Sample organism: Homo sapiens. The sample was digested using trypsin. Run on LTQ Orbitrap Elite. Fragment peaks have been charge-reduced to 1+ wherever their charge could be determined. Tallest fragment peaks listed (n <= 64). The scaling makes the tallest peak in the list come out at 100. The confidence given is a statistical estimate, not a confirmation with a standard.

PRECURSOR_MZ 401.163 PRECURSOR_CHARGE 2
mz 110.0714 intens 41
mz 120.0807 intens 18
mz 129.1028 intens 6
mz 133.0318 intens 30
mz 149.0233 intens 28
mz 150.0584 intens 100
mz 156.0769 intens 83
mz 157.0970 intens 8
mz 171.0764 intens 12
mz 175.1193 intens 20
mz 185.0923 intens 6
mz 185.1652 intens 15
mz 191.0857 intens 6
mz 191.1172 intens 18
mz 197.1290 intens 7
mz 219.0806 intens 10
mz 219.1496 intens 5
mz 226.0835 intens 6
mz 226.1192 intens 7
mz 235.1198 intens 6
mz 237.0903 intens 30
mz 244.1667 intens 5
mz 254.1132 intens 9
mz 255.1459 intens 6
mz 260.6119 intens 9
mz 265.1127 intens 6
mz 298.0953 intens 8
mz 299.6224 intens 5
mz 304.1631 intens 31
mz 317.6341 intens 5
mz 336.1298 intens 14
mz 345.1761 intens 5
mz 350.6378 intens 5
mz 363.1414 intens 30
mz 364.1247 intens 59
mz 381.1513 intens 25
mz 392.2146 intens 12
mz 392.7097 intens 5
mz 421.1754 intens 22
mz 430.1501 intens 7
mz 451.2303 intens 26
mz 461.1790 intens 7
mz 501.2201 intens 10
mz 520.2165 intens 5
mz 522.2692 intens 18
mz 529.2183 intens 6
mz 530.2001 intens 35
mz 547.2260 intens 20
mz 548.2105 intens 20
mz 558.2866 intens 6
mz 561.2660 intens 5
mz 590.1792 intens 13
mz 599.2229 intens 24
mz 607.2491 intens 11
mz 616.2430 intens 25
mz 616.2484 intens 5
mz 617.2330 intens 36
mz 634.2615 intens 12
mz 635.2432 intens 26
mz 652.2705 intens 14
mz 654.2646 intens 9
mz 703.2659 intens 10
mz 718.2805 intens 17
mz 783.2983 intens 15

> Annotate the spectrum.
y1 +M = 150.06 | y2 +S = 237.09 | y4 +PS = 421.18 | b3 +QDH = 381.15 | b6 +PSS = 652.27 | y2-H2O = 219.08 | b2-H2O = 226.08 | b3-H2O = 363.14 | b3-NH3 = 364.12 | b4-NH3 = 461.18 | b5-H2O = 547.23 | b5-NH3 = 548.21 | b6-H2O = 634.26 | b6-NH3 = 635.24 | b6-H2O++ = 317.63 | imm(H) = 110.07

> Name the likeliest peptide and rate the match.
1. QDHPSSM | highly likely

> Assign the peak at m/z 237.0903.
Identity of m/z 237.0903: y2 - the last 2 residues (SM), charge 1+.